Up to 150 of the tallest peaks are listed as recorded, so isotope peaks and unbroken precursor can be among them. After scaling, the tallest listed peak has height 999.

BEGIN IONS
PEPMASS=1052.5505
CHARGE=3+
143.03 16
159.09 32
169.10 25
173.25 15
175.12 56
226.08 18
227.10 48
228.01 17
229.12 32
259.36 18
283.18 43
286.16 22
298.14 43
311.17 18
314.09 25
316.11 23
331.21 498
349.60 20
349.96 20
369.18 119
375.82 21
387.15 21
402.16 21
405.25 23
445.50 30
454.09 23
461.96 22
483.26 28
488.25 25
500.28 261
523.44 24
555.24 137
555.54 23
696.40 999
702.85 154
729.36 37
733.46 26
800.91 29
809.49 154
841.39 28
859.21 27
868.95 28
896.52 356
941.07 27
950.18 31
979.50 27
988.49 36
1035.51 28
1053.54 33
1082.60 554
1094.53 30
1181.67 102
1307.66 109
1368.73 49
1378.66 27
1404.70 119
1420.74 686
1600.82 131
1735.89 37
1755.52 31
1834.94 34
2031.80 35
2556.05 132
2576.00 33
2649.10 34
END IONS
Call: LDITSLQAAQHELPAAEGEVWSLPVPVER
Est. probability: 90%
Modified residues: none
Elemental formula: C141H223N37O45
Calculated monoisotopic mass: 3154.6299 Da
Bonds covered: 10 of 28
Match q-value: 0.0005
Peak assignments:
ion	m/z
y1	175.12
y4	500.28
y6	696.40
y7	809.49
y7++	405.25
y8	896.52
y9	1082.60
y10	1181.67
y16	1735.89
b2	229.12
b12	1307.66
b13	1420.74
y4-NH3	483.26
internal PA	169.10
internal VW	286.16
internal EGE	316.11
internal PAAE	369.18
internal AEGE	387.15
internal PAAEGE	555.24
immonium W	159.09

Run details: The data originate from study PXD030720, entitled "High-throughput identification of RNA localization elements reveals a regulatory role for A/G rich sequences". In terms of species, the sample is from Mus musculus. The sample was digested using trypsin. What were the spectra measured on? Q Exactive HF. Multiply charged fragments may be listed at their singly charged m/z, since the data were charge-deconvoluted.